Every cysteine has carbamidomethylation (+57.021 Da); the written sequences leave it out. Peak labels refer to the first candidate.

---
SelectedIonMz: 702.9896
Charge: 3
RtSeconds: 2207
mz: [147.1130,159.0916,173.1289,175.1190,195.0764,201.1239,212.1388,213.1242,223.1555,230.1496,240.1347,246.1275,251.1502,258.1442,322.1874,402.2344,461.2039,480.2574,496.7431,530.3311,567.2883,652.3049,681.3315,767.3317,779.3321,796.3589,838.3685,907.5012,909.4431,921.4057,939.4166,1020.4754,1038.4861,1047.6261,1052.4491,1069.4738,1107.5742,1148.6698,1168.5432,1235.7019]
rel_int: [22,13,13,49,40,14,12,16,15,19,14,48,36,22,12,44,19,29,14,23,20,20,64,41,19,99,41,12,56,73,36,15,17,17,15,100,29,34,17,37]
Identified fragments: 173.13 [int TV-CO] | 175.12 [y1] | 201.12 [int TV] | 223.16 [a2] | 251.15 [b2] | 322.19 [y2] | 461.20 [b9-H2O 2+] | 480.26 [b4] | 567.29 [y5] | 652.30 [b6] | 681.33 [y6] | 767.33 [b7] | 779.33 [y7-NH3] | 796.36 [y7] | 838.37 [b8] | 909.44 [y8] | 921.41 [b9-H2O] | 939.42 [b9] | 1020.48 [b10-H2O] | 1038.49 [b10] | 1052.45 [y9-NH3] | 1069.47 [y9] | 1168.54 [y10]
Candidates:
1. HLTQGDDATVCIDNSSAFR (confidence 0.99)
Formula: C86H135N27O33S
Calculated monoisotopic mass: 2105.9436 Da
Backbone bonds with an ion: 13 of 18
Observed mass: 2105.947 Da

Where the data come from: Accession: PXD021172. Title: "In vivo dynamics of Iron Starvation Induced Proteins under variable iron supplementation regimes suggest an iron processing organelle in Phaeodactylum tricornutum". Source organism: Phaeodactylum tricornutum. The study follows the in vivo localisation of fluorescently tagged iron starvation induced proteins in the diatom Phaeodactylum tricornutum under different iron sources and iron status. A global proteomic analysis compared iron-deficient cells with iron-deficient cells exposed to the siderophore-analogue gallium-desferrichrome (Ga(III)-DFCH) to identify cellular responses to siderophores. Sample conditions: material: cells. The protease here was trypsin. MS instrument: Q Exactive Plus.